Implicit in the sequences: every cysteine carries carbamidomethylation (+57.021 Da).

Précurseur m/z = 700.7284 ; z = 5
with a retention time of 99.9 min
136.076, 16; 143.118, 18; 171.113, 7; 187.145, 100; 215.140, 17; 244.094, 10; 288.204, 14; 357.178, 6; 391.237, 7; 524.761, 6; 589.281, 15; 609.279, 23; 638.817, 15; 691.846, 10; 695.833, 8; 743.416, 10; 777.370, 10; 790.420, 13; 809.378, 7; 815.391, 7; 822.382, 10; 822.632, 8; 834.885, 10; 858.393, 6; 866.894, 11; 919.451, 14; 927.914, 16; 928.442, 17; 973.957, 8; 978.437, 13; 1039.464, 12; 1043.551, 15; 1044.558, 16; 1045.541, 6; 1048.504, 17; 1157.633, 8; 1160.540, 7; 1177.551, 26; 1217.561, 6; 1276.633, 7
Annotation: y3 +PFK 391.24, y7 790.42, y8 +E 919.45, y9 +E 1048.50, y9^2 524.76, y10 +E 1177.55, y10^2 589.28, y11 +V 1276.63, y11^2 638.82, y12^2 +N 695.83, y13^2 +Y 777.37, y14^2 +D 834.89, y16^2 +GE 927.91, y17^2 +T 978.44, b2 +TI 215.14, b18^2 973.96, y10-NH3 1160.54, b22-H2O^2 1217.56, a2 187.15, internal IG-CO 143.12, internal IG 171.11, immonium Y 136.08
Putative IDs:
#1 TIGLDSTYKGHEELTGEDYNVEEEGDRAPFK | highly likely
Modifications: none
Theoretical neutral mass: 3498.6063 Da
Intensity explained: 65%
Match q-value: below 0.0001
Source protein: Large ribosomal subunit protein uL18 (rpl-5, P49405)
Position in protein: 112-142
Order not shown by the fragments: T1-I2, G3-L14, G16-E17, G25-A28, P29-K31

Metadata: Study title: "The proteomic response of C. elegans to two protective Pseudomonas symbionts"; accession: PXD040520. Source species: Caenorhabditis elegans. The enzyme used for digestion was trypsin. MS/MS on Orbitrap Fusion Lumos, fragmentation by HCD.